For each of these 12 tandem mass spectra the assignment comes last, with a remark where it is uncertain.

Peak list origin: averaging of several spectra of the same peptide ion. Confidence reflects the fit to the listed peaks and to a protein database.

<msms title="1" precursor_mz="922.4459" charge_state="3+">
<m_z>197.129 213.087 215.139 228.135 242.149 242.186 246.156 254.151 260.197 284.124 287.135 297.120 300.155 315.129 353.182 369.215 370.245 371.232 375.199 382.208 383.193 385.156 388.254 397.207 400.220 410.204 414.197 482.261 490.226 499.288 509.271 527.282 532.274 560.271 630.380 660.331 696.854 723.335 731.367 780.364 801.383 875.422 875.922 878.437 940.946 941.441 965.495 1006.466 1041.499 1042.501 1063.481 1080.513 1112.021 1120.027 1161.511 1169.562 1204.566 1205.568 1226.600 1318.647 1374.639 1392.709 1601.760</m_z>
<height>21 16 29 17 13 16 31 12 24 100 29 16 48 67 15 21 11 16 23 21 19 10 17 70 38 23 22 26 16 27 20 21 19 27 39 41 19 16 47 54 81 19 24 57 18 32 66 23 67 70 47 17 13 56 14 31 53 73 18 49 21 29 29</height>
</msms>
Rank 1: GAGEIVLNMMNQDGVRN[+0.9840]GYDLEQLK
Estimated probability: 0.99
Assigned peaks: {"y2": 260.197, "y3": 388.254, "y5": 630.380, "y8": 965.495, "y9": 1080.513, "y12": 1392.709, "y12²⁺": 696.854, "y15²⁺": 875.422, "y16²⁺": 940.946, "y17²⁺": 1006.466, "y18²⁺": 1063.481, "y19²⁺": 1120.027, "y20²⁺": 1169.562, "b4": 315.129, "b6": 527.282, "y2-H2O": 242.186, "y3-H2O": 370.245, "y3-NH3": 371.232, "y4-H2O": 499.288, "y11-NH3": 1318.647, "b4-H2O": 297.120, "b5-H2O": 410.204, "b6-H2O": 509.271, "a4": 287.135, "internal GEI": 300.155, "y15²⁺ M+1": 875.922, "y16²⁺ M+1": 941.441}

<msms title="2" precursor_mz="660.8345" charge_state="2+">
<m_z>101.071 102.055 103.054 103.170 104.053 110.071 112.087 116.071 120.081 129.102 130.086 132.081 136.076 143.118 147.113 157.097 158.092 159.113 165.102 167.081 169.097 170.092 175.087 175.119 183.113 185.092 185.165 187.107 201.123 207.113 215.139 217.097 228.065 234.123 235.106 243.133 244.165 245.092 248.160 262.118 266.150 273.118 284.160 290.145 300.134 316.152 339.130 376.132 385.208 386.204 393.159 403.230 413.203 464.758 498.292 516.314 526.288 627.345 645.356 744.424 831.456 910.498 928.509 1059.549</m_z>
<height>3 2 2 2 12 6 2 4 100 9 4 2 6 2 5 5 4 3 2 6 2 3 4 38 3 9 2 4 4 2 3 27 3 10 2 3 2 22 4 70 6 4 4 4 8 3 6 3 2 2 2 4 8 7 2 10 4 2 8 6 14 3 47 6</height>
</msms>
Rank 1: FNMPSVELIDR
Estimated probability: 0.99
Assigned peaks: {"y1": 175.119, "y2": 290.145, "y3": 403.230, "y4": 516.314, "y5": 645.356, "y6": 744.424, "y7": 831.456, "y8": 928.509, "y8²⁺": 464.758, "y9": 1059.549, "b2": 262.118, "b3": 393.159, "y1-NH3": 158.092, "y2-NH3": 273.118, "y3-NH3": 386.204, "y5-H2O": 627.345, "y8-H2O": 910.498, "b2-NH3": 245.092, "b3-NH3": 376.132, "a2": 234.123, "internal PS-CO": 157.097, "internal SV-CO": 159.113, "internal PS-H2O": 167.081, "internal SV-H2O": 169.097, "internal PS": 185.092, "internal SV": 187.107, "internal EL-CO": 215.139, "internal EL": 243.133, "internal PSV-H2O": 266.150, "internal PSV": 284.160, "internal SVE": 316.152, "internal PSVE": 413.203, "internal PSVEL": 526.288, "immonium E": 102.055, "immonium M": 104.053, "immonium R-NH3": 112.087, "immonium F": 120.081}

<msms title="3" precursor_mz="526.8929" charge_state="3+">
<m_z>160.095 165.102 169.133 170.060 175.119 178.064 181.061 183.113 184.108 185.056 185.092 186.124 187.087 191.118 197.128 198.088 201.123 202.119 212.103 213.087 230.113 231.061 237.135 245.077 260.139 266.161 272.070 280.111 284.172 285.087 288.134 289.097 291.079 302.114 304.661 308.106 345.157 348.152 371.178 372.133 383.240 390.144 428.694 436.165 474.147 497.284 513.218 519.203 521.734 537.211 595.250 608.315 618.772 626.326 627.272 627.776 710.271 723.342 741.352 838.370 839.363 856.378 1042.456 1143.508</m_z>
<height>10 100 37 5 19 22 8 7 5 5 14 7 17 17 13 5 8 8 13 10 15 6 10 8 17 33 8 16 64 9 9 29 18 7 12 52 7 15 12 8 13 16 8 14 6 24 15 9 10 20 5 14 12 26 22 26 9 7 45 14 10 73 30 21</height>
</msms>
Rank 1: FC[+57.0215]QTWDDENVHK
Estimated probability: 0.99
Assigned peaks: {"y2": 284.172, "y3": 383.240, "y4": 497.284, "y5": 626.326, "y6": 741.352, "y6²⁺": 371.178, "y7": 856.378, "y7²⁺": 428.694, "y8": 1042.456, "y8²⁺": 521.734, "y9": 1143.508, "b2": 308.106, "b3": 436.165, "b4": 537.211, "y2-H2O": 266.161, "y5-H2O": 608.315, "y5-H2O²⁺": 304.661, "y6-H2O": 723.342, "y7-H2O": 838.370, "y8-NH3²⁺": 513.218, "y10-NH3²⁺": 627.776, "b4-H2O": 519.203, "a2": 280.111, "internal QT-CO": 202.119, "internal QT-H2O": 212.103, "internal QT": 230.113, "internal DD": 231.061, "internal VH": 237.135, "internal DE": 245.077, "internal TW-CO": 260.139, "internal TW": 288.134, "internal C[+57.0215]Q": 289.097, "internal WD": 302.114, "internal C[+57.0215]QT-H2O": 372.133, "internal C[+57.0215]QT": 390.144, "internal DDEN": 474.147, "y7-H2O M+1": 839.363}

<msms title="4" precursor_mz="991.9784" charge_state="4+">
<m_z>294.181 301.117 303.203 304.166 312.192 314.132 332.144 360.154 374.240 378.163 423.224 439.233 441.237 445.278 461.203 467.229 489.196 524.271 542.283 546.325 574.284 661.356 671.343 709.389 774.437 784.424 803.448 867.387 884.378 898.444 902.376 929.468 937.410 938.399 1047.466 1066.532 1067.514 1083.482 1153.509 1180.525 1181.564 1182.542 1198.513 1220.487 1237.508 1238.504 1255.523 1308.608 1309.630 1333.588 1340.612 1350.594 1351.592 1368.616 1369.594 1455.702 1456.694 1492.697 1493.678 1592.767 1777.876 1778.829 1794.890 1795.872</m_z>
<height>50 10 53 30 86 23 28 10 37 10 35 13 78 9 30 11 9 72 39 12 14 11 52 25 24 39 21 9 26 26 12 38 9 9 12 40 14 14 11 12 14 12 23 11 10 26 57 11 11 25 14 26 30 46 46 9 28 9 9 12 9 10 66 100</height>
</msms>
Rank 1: FGVYSNTDAQDGIPLTETFLPELFQN[+0.9840]HGYYTAAVGK
Estimated probability: 0.99
Assigned peaks: {"y3": 303.203, "y4": 374.240, "y5": 445.278, "y6": 546.325, "y7": 709.389, "y9": 929.468, "y10": 1066.532, "y11": 1181.564, "y12": 1309.630, "y13": 1456.694, "y16": 1795.872, "y16²⁺": 898.444, "b3": 304.166, "b4": 467.229, "b8": 884.378, "b10": 1083.482, "b11": 1198.513, "b12": 1255.523, "b13": 1368.616, "y16-H2O": 1777.876, "y16-NH3": 1778.829, "b9-H2O": 937.410, "b9-NH3": 938.399, "b12-H2O": 1237.508, "b12-NH3": 1238.504, "b13-H2O": 1350.594, "b13-NH3": 1351.592, "a4": 439.233, "a13": 1340.612, "internal PLT-H2O": 294.181, "internal QDG": 301.117, "internal PLT": 312.192, "internal TET-H2O": 314.132, "internal TET": 332.144, "internal ETF-H2O": 360.154, "internal ETF": 378.163, "internal PLTE": 441.237, "internal PLTET": 542.283}

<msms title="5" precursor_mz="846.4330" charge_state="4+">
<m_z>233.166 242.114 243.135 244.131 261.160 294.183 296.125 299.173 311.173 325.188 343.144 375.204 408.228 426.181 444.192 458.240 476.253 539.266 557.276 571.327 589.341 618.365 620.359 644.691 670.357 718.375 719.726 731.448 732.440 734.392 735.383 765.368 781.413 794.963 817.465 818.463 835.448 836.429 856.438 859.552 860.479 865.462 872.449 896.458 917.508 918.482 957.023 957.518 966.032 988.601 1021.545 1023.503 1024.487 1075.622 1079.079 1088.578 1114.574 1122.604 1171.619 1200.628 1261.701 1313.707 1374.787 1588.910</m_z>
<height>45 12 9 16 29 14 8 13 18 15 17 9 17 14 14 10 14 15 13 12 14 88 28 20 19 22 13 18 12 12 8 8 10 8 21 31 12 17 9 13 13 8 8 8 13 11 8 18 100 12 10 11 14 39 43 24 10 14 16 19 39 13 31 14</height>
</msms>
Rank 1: FLNTLYTMGPSPEPN[+0.9840]MTILWSEKLPLNFK
Estimated probability: 0.99
Assigned peaks: {"y2": 294.183, "y3": 408.228, "y5": 618.365, "y6": 731.448, "y7": 859.552, "y9": 1075.622, "y10": 1261.701, "y11": 1374.787, "y13": 1588.910, "y13²⁺": 794.963, "y14²⁺": 860.479, "y16³⁺": 644.691, "y20²⁺": 1171.619, "y20³⁺": 781.413, "b2": 261.160, "b3": 375.204, "b4": 476.253, "b5": 589.341, "y16-H2O²⁺": 957.518, "y19-NH3²⁺": 1114.574, "b4-H2O": 458.240, "b5-H2O": 571.327, "b6-H2O": 734.392, "b6-NH3": 735.383, "b7-H2O": 835.448, "b7-NH3": 836.429, "b9-H2O": 1023.503, "b9-NH3": 1024.487, "a2": 233.166, "internal GPS": 242.114, "internal PLN": 325.188, "y6 M+1": 732.440}

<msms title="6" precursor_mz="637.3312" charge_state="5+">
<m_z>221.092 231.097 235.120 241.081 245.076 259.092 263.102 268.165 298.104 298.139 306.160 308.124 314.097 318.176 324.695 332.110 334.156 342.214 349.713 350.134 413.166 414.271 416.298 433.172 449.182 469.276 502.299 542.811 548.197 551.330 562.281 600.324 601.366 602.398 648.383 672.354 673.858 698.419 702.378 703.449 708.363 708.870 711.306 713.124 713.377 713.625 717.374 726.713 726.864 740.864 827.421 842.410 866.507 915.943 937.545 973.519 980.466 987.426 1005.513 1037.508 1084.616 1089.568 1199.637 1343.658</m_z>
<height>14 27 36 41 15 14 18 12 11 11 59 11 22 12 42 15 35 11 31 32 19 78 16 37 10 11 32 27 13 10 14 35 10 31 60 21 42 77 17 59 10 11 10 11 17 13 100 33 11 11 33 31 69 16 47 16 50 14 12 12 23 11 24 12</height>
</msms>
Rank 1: FWDESVKIPAEEVTVRFEQGHPVALNGK
Estimated probability: 0.90
Assigned peaks: {"y3": 318.176, "y5": 502.299, "y6": 601.366, "y7": 698.419, "y7²⁺": 349.713, "y20²⁺": 1089.568, "y20³⁺": 726.713, "b2": 334.156, "b3": 449.182, "a2": 306.160}

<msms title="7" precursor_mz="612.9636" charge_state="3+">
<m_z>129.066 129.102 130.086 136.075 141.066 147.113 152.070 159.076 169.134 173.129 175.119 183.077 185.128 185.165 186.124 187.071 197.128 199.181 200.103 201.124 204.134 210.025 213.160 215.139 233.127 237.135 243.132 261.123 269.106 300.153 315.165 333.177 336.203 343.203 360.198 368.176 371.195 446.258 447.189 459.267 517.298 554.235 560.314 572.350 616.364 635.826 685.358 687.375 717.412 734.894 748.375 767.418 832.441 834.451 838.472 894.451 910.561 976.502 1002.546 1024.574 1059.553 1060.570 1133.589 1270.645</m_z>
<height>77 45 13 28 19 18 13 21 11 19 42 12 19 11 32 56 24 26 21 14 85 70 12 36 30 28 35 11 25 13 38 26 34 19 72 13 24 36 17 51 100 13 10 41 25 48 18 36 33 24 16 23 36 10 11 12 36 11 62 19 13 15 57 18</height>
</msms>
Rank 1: GELPYGEAAN[+0.9840]FDLVGQR
Estimated probability: 0.99
Assigned peaks: {"y1": 175.119, "y3": 360.198, "y4": 459.267, "y5": 572.350, "y6": 687.375, "y7": 834.451, "b2": 187.071, "b3": 300.153, "a2": 159.076, "immonium Y": 136.075}

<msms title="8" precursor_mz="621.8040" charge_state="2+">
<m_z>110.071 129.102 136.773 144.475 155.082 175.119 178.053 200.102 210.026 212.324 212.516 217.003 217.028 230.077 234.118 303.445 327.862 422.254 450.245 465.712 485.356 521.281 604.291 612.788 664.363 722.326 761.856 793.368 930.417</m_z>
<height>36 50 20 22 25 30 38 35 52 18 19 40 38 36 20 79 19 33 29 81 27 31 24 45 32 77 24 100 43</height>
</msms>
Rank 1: GAALHAGGMSGGTR
Estimated probability: 0.90
Assigned peaks: {"y1": 175.119, "y8": 722.326, "y9": 793.368, "y10": 930.417, "y10²⁺": 465.712, "b3": 200.102, "b5": 450.245, "b6": 521.281, "a5": 422.254, "immonium H": 110.071}

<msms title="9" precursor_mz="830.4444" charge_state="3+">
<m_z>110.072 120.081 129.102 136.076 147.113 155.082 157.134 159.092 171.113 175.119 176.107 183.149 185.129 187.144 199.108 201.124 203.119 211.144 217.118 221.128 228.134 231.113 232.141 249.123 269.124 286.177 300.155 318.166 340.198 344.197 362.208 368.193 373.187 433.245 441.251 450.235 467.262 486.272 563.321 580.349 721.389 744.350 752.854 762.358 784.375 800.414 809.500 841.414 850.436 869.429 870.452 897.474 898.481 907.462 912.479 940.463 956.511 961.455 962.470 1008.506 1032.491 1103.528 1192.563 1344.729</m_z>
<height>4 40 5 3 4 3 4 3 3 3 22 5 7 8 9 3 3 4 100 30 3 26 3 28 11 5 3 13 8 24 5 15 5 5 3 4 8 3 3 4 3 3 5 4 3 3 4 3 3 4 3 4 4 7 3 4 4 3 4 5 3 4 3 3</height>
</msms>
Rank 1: FTIAASFGNVHGVYKPGNVVLTPT
Estimated probability: 0.90
Assigned peaks: {"y2": 217.118, "y3": 318.166, "b2": 249.123, "b3": 362.208, "b4": 433.245, "b10": 1008.506, "y2-H2O": 199.108, "y3-H2O": 300.155, "b2-H2O": 231.113, "b3-H2O": 344.197, "b5-H2O": 486.272, "a2": 221.128, "internal PG": 155.082, "internal IA-CO": 157.134, "internal IA": 185.129, "internal PGN": 269.124, "internal TIA": 286.177, "internal PGNV": 368.193, "internal PGNVV": 467.262, "internal PGNVVL": 580.349, "immonium H": 110.072, "immonium F": 120.081, "immonium Y": 136.076}

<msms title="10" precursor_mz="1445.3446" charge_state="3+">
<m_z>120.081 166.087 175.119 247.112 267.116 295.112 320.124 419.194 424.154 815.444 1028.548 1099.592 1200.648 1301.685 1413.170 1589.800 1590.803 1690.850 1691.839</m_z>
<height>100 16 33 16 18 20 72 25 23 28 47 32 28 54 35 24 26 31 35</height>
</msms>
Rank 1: GDFVM[+15.9949]FEGAQGTLLDIDHGTYPYVTSSN[+0.9840]TTAGGVATGSGLGPR
Estimated probability: 0.60
Assigned peaks: {"y1": 175.119, "y9": 815.444, "y12": 1028.548, "y13": 1099.592, "y14": 1200.648, "y15": 1301.685, "y18": 1590.803, "y19": 1691.839, "b3": 320.124, "b4": 419.194, "internal VM[+15.9949]": 247.112, "internal M[+15.9949]F-CO": 267.116, "internal M[+15.9949]F": 295.112, "internal M[+15.9949]FE": 424.154, "immonium F": 120.081}

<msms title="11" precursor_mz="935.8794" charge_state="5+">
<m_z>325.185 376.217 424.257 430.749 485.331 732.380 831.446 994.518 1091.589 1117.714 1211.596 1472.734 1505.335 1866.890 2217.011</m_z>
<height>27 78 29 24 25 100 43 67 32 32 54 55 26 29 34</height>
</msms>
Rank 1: FIGILTEEFAGFFPTWLAPVQVVIMNITDSQSEYVNELTQK
Estimated probability: 0.60
Assigned peaks: {"y3": 376.217, "y6": 732.380, "y7": 831.446, "y8": 994.518, "b13": 1472.734, "y21-NH3²⁺": 1211.596, "internal PVQ": 325.185, "internal PVQV": 424.257}

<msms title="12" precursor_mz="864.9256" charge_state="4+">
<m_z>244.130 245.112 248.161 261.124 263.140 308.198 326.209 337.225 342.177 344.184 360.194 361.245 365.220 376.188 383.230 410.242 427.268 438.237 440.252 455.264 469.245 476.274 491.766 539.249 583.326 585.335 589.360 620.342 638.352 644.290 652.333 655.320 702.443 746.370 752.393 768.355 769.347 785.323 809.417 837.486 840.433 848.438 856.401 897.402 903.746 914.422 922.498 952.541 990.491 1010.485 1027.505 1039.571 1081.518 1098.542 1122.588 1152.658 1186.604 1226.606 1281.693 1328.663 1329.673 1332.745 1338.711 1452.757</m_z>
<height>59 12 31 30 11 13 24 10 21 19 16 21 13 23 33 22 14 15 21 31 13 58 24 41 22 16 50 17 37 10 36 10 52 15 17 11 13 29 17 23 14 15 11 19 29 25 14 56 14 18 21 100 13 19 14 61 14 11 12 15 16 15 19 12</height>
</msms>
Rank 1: GGLNLSNEELAQTFTEWNNGELSSYLIDITK
Estimated probability: 0.99
Assigned peaks: {"y2": 248.161, "y3": 361.245, "y4": 476.274, "y5": 589.360, "y6": 702.443, "y8": 952.541, "y9": 1039.571, "y10": 1152.658, "y11": 1281.693, "y12": 1338.711, "y13": 1452.757, "b4": 342.177, "b5": 455.264, "b9": 914.422, "b10": 1027.505, "b11": 1098.542, "b12": 1226.606, "b5-NH3": 438.237, "b8-NH3": 768.355, "b9-NH3": 897.402, "b10-NH3": 1010.485, "b11-NH3": 1081.518, "a5": 427.268}

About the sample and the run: Sample species: Escherichia coli. Spectra were acquired by HCD fragmentation.